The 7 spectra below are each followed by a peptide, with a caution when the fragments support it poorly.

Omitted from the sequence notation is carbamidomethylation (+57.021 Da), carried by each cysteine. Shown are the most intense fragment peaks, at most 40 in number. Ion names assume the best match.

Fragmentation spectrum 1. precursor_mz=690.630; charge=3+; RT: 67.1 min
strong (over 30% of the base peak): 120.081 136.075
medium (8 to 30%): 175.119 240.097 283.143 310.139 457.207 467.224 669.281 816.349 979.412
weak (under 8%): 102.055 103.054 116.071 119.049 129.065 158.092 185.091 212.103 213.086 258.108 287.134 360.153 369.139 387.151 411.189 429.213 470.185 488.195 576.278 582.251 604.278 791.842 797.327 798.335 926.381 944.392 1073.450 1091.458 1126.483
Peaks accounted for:
ion	m/z
y1	175.119
y3	467.224
y4	582.251
y5	669.281
y6	816.349
y7	979.412
y8	1126.483
y12^2	791.842
b2	258.108
b3	387.151
b4	488.195
b7	797.327
b8	944.392
b9	1091.458
y1-NH3	158.092
y2-NH3	287.134
y6-H2O	798.335
b2-H2O	240.097
b3-H2O	369.139
b4-H2O	470.185
b8-H2O	926.381
b9-H2O	1073.450
a1	102.055
PD-CO internal	185.091
PD internal	213.086
PPD internal	310.139
PDF internal	360.153
TPPD internal	411.189
PPDF internal	457.207
PPDFF internal	604.278
F immonium	120.081
Y immonium	136.075
Peptide candidates:
  EQETPPDFFYFSDYER	near certain, 99%
Formula: C96H124N20O32 | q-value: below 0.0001

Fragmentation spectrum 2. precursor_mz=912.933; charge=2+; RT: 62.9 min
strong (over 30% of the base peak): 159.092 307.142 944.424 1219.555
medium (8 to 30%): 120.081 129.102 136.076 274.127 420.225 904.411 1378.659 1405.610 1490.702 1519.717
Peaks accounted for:
ion	m/z
y2	307.142
y3	420.225
b8	944.424
b11	1219.555
y1-H2O	129.102
p-NH3^2	904.411
F immonium	120.081
W immonium	159.092
Peptide candidates:
  RSEVEEVDFAGWLCK	very likely, 90%
Formula: C80H121N21O26S | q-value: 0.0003

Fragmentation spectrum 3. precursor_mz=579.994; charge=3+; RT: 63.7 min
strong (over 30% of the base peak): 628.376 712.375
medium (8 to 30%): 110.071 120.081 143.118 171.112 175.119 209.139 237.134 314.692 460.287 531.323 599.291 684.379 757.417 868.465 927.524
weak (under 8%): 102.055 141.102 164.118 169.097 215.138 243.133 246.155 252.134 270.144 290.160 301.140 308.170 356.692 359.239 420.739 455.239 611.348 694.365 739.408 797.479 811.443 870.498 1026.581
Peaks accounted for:
ion	m/z
y1	175.119
y2	246.155
y3	359.239
y4	460.287
y5	531.323
y6	628.376
y6^2	314.692
y7	757.417
y8	870.498
y9	927.524
y10	1026.581
b2	237.134
b3	308.170
b4	455.239
b6	599.291
b7	712.375
b7^2	356.692
b8	811.443
b9	868.465
y6-NH3	611.348
y7-H2O	739.408
b3-H2O	290.160
b7-H2O	694.365
a2	209.139
a7	684.379
PA-CO internal	141.102
VA-CO internal	143.118
PA internal	169.097
VA internal	171.112
TL internal	215.138
LE internal	243.133
PAT-H2O internal	252.134
PAT internal	270.144
E immonium	102.055
H immonium	110.071
F immonium	120.081
Peptide candidates:
  HVAFSGLVGLEPATLAR	near certain, 99%
Formula: C79H128N22O22 | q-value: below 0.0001

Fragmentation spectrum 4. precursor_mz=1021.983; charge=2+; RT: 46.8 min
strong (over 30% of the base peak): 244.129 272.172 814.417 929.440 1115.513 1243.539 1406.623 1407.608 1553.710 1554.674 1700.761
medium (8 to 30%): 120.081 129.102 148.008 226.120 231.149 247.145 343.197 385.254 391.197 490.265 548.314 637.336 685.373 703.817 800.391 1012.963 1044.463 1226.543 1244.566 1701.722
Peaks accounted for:
ion	m/z
y2	272.172
y3	385.254
y4	548.314
y5	685.373
y6	814.417
y7	929.440
y8	1044.463
y9	1115.513
y11	1406.623
y11^2	703.817
y12	1553.710
y13	1700.761
b2	244.129
b3	343.197
b4	490.265
b5	637.336
b6	800.391
y10-NH3	1226.543
b2-H2O	226.120
p-H2O^2	1012.963
VF internal	247.145
F immonium	120.081
Peptide candidates:
  KDVFFYQADDEHYIPR	near certain, 99%
Formula: C95H131N23O28 | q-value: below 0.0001

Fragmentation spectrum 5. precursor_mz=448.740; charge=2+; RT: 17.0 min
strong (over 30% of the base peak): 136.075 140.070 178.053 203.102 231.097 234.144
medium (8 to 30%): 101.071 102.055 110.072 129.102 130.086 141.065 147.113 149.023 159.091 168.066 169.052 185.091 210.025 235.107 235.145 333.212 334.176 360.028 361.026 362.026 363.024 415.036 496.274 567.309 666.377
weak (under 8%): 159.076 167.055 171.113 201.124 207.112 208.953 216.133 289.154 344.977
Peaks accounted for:
ion	m/z
y1	147.113
y2	234.144
y3	333.212
y4	496.274
y5	567.309
y6	666.377
b2	231.097
y1-H2O	129.102
y1-NH3	130.086
y2-H2O	216.133
a2	203.102
VA internal	171.113
AY-CO internal	207.112
AY internal	235.107
VAY internal	334.176
E immonium	102.055
Y immonium	136.075
y2 M+1	235.145
Peptide candidates:
  TEVAYVSK	near certain, 99%
Formula: C40H65N9O14 | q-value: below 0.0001

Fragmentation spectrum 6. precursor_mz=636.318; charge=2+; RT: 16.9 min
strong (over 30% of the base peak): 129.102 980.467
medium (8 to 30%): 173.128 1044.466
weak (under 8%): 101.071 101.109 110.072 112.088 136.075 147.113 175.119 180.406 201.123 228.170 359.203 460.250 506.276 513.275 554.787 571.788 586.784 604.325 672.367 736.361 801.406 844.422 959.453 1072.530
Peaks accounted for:
ion	m/z
y1	175.119
y8	1044.466
b2	228.170
a1	101.109
H immonium	110.072
R-NH3 immonium	112.088
Peptide candidates:
  KVASRHCEER	toss-up, 60%
  another sequence or form	toss-up, 40%

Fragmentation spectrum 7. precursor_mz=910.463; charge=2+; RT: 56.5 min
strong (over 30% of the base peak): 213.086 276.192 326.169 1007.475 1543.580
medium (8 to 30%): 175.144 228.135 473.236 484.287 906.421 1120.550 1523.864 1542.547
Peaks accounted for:
ion	m/z
y4	484.287
y8	906.421
y9	1007.475
y10	1120.550
b2	228.135
PDL internal	326.169
PDLF internal	473.236
Peptide candidates:
  LNPDLFITGSYDHTVK	very likely, 90%
Formula: C83H126N20O26 | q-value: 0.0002

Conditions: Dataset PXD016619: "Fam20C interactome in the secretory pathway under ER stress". The sample was obtained from Homo sapiens. Conditions of this sample: strain: HepG2; material: cells; genotype: FLAG-tagged Fam20C overexpression; extract: anti-FLAG immunoprecipitation, in-gel digest. Proteins were proteolysed with trypsin. The instrument was Q Exactive, and the fragmentation method was HCD.